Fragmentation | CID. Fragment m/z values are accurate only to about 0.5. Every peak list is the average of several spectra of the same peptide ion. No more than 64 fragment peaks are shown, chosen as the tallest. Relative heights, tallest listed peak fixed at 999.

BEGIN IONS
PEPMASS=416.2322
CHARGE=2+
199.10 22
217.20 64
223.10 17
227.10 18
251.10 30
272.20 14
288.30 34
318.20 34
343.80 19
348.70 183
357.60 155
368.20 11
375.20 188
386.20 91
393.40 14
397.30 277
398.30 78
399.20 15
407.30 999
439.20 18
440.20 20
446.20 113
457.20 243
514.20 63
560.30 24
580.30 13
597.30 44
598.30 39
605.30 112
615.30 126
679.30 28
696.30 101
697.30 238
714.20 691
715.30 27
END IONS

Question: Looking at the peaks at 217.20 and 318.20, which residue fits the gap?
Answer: The step is 101.00; threonine (T) has residue mass 101.05 and matches it.

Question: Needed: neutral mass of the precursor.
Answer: Applying (m/z − 1.00728) × 2 yields 830.450 Da.

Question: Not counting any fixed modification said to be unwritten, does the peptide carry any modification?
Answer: Modifications to report: none.

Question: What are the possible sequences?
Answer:
1) IASNAGTVV [very strong, 99%]

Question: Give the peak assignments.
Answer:
199.10 y(2)-H2O
217.20 y(2)
318.20 y(3)
368.20 b(4)-H2O
375.20 y(4)
386.20 b(4)
407.30 precursor-H2O++
439.20 b(5)-H2O
440.20 b(5)-NH3
446.20 y(5)
457.20 b(5)
514.20 b(6)
560.30 y(6)
597.30 b(7)-H2O
615.30 b(7)
696.30 b(8)-H2O
697.30 b(8)-NH3
714.20 b(8)
715.30 b(8) isotope

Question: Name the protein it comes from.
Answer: Large ribosomal subunit protein uL14A (rpl2301, P0CT60), residues 131 to 139; it is shared, with other genes numbering 1.

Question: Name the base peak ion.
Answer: The peak at m/z 407.30 is the ion precursor-H2O++, which here means the whole peptide after loss of water.